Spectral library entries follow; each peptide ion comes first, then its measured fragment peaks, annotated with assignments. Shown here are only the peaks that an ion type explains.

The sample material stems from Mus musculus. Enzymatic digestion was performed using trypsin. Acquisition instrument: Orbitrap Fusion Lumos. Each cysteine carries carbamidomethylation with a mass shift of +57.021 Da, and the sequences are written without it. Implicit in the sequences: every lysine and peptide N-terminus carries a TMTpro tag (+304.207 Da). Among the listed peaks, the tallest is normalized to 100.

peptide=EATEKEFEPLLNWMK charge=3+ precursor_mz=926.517
1782.972 <27> = b10
1669.890 <28> = b9
1572.837 <80> = b8
1443.794 <19> = b7
1296.728 <36> = b6
1205.700 <31> = y7
995.561 <20> = y5
882.481 <34> = y4
768.439 <37> = y3
735.383 <24> = b4
606.340 <13> = b3
582.359 <71> = y2
505.293 <13> = b2
451.319 <100> = y1
438.271 <10> = internal-PLLN
434.256 <39> = b1
406.261 <11> = a1
305.214 <48> = whole tag
211.144 <21> = internal-PL
183.149 <16> = internal-PL-CO
159.091 <10> = immonium W
120.080 <11> = immonium F
Confidence: confident

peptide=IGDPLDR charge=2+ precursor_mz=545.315
1089.622 <9> = precursor
590.346 <32> = b3
500.282 <100> = y4
483.256 <10> = y4-NH3
482.272 <3> = y4-H2O
475.319 <3> = b2
418.298 <5> = b1
390.303 <3> = a1
386.203 <2> = y3-NH3
326.171 <5> = internal-DPL
305.214 <7> = whole tag
290.146 <3> = y2
273.119 <5> = y2-NH3
211.144 <4> = internal-PL
183.149 <6> = internal-PL-CO
175.119 <37> = y1
158.092 <4> = y1-NH3
Confidence: confident

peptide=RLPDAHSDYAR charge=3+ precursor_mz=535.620
1604.844 <18> = precursor
1196.632 <60> = b8
1144.534 <19> = y10
1031.451 <69> = y9
934.399 <14> = y8
857.515 <12> = b5
819.372 <79> = y7
786.478 <56> = b4
769.451 <15> = b4-NH3
748.335 <21> = y6
611.277 <43> = y5
557.371 <26> = b2-NH3
524.245 <11> = y4
411.161 <11> = internal-DAHS
409.219 <100> = y3
392.190 <12> = y3-NH3
305.214 <19> = whole tag
231.161 <18> = b1++
229.129 <12> = y2-NH3
213.086 <11> = internal-PD
209.103 <19> = internal-AH
175.119 <69> = y1
158.092 <17> = y1-NH3
136.075 <25> = immonium Y
112.087 <10> = immonium R-NH3
110.071 <45> = immonium H
Confidence: confident